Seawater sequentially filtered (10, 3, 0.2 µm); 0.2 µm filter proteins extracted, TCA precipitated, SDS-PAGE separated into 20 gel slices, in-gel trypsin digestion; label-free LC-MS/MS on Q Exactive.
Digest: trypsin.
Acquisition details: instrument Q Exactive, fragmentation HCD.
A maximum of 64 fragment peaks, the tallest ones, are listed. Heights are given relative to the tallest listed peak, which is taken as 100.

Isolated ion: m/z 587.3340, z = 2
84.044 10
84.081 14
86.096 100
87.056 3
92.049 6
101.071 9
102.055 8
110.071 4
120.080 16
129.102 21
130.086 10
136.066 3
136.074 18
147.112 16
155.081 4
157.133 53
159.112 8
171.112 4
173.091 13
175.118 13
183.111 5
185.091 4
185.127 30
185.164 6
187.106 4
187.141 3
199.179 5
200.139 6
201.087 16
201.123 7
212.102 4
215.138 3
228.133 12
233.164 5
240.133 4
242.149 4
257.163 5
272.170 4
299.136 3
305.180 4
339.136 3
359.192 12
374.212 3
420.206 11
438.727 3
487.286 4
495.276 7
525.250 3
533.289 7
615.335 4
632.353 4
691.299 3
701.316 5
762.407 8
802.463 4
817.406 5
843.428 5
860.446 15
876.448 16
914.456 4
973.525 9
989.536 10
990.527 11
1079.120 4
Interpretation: AILNFQKPDK
Reliability: firm, 99%
Modified residues: none; Elemental formula: C54H88N14O15; Theoretical neutral mass: 1172.6554 Da; Precursor error: -1.6 ppm; Share of listed intensity explained: 58%; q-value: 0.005; Neutral mass: 1172.653 Da; Order taken from the database: A1-I2, P8-D9
Annotated peaks: 147.11 (y1 +K); 359.19 (y3 +PD); 487.29 (y4 +K); 615.34 (y5 +Q); 762.41 (y6 +F); 876.45 (y7 +N); 438.73 (y7^2+); 989.54 (y8 +L); 495.28 (y8^2+); 185.13 (b2 +AI); 129.10 (y1-H2O); 130.09 (y1-NH3); 157.13 (a2); 200.14 (int(LN-CO)); 228.13 (int(LN)); 84.04 (imm(Q-NH3)); 84.08 (imm(K-NH3)); 86.10 (imm(L/I)); 87.06 (imm(N)); 101.07 (imm(Q)); 120.08 (imm(F))